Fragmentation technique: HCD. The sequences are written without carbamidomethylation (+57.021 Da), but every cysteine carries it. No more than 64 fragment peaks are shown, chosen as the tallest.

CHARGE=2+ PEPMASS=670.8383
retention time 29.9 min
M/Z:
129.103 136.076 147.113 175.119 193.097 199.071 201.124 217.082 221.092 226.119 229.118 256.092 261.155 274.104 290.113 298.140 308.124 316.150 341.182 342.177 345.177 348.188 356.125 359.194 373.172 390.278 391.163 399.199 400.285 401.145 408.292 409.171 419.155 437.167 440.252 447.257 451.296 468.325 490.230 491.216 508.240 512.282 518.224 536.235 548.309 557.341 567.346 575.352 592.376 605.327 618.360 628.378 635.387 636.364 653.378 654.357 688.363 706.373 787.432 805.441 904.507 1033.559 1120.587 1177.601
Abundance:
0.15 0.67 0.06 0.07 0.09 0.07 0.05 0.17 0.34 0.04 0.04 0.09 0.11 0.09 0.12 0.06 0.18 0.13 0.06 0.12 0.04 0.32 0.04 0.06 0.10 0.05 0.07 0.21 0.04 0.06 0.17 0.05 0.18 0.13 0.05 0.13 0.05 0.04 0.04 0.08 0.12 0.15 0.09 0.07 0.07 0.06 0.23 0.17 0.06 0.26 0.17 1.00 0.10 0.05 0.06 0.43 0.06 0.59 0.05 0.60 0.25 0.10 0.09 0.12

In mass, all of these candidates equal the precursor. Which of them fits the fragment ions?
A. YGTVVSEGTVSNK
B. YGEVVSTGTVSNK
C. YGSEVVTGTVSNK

YGSEVVTGTVSNK (C). Matched b and y ions by option: 9 for A, 10 for B and 16 for C.

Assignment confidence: 99%
Labelled peaks:
ion	m/z
y1-H2O+	129.103
Y immonium	136.076
y1+	147.113
a2+	193.097
internal SE-H2O	199.071
internal VT	201.124
internal SE	217.082
b2+	221.092
internal EV	229.118
internal GSE-H2O	256.092
y2+	261.155
internal GSE	274.104
b3-H2O+	290.113
internal SEV-H2O	298.140
b3+	308.124
internal SEV	316.150
y7-NH3++	345.177
y3+	348.188
internal VTGT	359.194
internal GSEV	373.172
a4+	409.171
b4-H2O+	419.155
b4+	437.167
y4+	447.257
a5+	508.240
b5-H2O+	518.224
b5+	536.235
y5+	548.309
y6+	605.327
y7-H2O+	688.363
y7+	706.373
y8-H2O+	787.432
y8+	805.441
y9+	904.507
y10+	1033.559
y11+	1120.587
y12+	1177.601